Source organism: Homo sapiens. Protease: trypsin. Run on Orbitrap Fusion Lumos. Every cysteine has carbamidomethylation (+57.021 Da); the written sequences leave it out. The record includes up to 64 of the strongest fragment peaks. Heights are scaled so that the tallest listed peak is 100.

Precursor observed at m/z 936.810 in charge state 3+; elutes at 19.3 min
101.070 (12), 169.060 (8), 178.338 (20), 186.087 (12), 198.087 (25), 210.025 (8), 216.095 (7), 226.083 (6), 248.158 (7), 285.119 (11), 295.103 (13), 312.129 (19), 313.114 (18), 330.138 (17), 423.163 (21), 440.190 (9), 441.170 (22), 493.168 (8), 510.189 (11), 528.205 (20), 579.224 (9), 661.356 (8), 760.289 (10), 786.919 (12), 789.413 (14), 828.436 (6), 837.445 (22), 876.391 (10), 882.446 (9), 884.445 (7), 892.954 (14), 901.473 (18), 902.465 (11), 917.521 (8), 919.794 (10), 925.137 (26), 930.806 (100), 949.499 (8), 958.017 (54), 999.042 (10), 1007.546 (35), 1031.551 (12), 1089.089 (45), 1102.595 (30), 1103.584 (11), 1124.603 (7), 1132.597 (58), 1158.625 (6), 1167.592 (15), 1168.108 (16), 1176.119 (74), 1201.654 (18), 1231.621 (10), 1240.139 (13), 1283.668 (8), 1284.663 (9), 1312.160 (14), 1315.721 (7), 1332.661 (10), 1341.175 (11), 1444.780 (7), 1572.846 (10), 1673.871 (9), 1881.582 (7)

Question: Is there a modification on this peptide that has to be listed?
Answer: None.

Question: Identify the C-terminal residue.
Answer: K, lysine.

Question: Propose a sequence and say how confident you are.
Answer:
1) QGGSQSSYVLQTEELVANKQQRETK: almost certain

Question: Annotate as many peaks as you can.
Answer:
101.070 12 a1
169.060 8 b2-NH3
178.338 20 none
186.087 12 b2
198.087 25 int SQ-H2O
210.025 8 none
216.095 7 int SQ
226.083 6 b3-NH3
248.158 7 y2
285.119 11 none
295.103 13 none
312.129 19 b4-H2O
313.114 18 b4-NH3
330.138 17 b4
423.163 21 none
440.190 9 b5-H2O
441.170 22 b5-NH3
493.168 8 none
510.189 11 none
528.205 20 b6-NH3
579.224 9 none
661.356 8 y5
760.289 10 none
786.919 12 y13^2
789.413 14 y6
828.436 6 y14-H2O^2
837.445 22 y14^2
876.391 10 b9-H2O
882.446 9 none
884.445 7 none
892.954 14 y15-NH3^2
901.473 18 y15^2
902.465 11 none
917.521 8 y7
919.794 10 none
925.137 26 none
930.806 100 prec-H2O^3
949.499 8 y16-NH3^2
958.017 54 y16^2
999.042 10 y17-NH3^2
1007.546 35 y17^2
1031.551 12 y8
1089.089 45 y18^2
1102.595 30 y9
1103.584 11 none
1124.603 7 none
1132.597 58 y19^2
1158.625 6 none
1167.592 15 y20-NH3^2
1168.108 16 none
1176.119 74 y20^2
1201.654 18 y10
1231.621 10 y21-NH3^2
1240.139 13 y21^2
1283.668 8 y22^2
1284.663 9 none
1312.160 14 y23^2
1315.721 7 none
1332.661 10 none
1341.175 11 none
1444.780 7 none
1572.846 10 y13
1673.871 9 y14
1881.582 7 none

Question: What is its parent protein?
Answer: Semenogelin-1 (SEMG1, P04279), residues 187 to 211.

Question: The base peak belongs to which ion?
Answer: m/z 930.806: prec-H2O^3, the whole peptide after loss of water.